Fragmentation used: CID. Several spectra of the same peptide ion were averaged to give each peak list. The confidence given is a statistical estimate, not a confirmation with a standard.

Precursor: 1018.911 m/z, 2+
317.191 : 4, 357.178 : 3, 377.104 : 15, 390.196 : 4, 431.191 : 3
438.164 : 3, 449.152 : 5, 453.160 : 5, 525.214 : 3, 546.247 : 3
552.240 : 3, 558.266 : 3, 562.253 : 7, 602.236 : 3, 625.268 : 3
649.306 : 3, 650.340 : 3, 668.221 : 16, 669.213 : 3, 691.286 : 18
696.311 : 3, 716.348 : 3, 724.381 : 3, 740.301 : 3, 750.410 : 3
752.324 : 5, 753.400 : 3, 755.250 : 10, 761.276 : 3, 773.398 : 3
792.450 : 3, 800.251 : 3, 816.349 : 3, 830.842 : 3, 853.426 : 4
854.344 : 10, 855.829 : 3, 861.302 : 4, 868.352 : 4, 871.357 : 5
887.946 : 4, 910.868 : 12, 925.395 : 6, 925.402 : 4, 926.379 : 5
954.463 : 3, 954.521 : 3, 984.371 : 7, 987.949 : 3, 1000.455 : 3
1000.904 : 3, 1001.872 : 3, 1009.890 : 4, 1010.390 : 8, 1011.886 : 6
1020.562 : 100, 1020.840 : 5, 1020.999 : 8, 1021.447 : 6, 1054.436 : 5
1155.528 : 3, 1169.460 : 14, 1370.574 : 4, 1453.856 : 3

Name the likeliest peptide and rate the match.
TDC[Carbamidomethyl]YQSLDEAYEDGTNR - confident

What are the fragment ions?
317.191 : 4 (?), 357.178 : 3 (?), 377.104 : 15 (b3), 390.196 : 4 (y3), 431.191 : 3 (?)
438.164 : 3 (?), 449.152 : 5 (?), 453.160 : 5 (?), 525.214 : 3 (?), 546.247 : 3 (?)
552.240 : 3 (?), 558.266 : 3 (?), 562.253 : 7 (y5), 602.236 : 3 (?), 625.268 : 3 (?)
649.306 : 3 (?), 650.340 : 3 (?), 668.221 : 16 (b5), 669.213 : 3 (b5 iso1), 691.286 : 18 (y6)
696.311 : 3 (?), 716.348 : 3 (?), 724.381 : 3 (?), 740.301 : 3 (y13-H2O²⁺), 750.410 : 3 (?)
752.324 : 5 (?), 753.400 : 3 (?), 755.250 : 10 (b6), 761.276 : 3 (?), 773.398 : 3 (?)
792.450 : 3 (?), 800.251 : 3 (?), 816.349 : 3 (?), 830.842 : 3 (y14²⁺), 853.426 : 4 (?)
854.344 : 10 (y7), 855.829 : 3 (?), 861.302 : 4 (?), 868.352 : 4 (b7), 871.357 : 5 (?)
887.946 : 4 (?), 910.868 : 12 (y15²⁺), 925.395 : 6 (?), 925.402 : 4 (y8), 926.379 : 5 (?)
954.463 : 3 (?), 954.521 : 3 (?), 984.371 : 7 (?), 987.949 : 3 (?), 1000.455 : 3 (?)
1000.904 : 3 (?), 1001.872 : 3 (?), 1009.890 : 4 (prec-H2O²⁺), 1010.390 : 8 (prec-NH3²⁺), 1011.886 : 6 (?)
1020.562 : 100 (?), 1020.840 : 5 (?), 1020.999 : 8 (?), 1021.447 : 6 (?), 1054.436 : 5 (y9)
1155.528 : 3 (?), 1169.460 : 14 (y10), 1370.574 : 4 (?), 1453.856 : 3 (?)

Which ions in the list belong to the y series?
y3, y5, y6, y7, y8, y9, y10, y14 and y15.

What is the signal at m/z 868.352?
Ion b7 is the peak at m/z 868.352: the first 7 residues (TDCYQSL), charge 1+.

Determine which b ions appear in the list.
b3, b5, b6 and b7.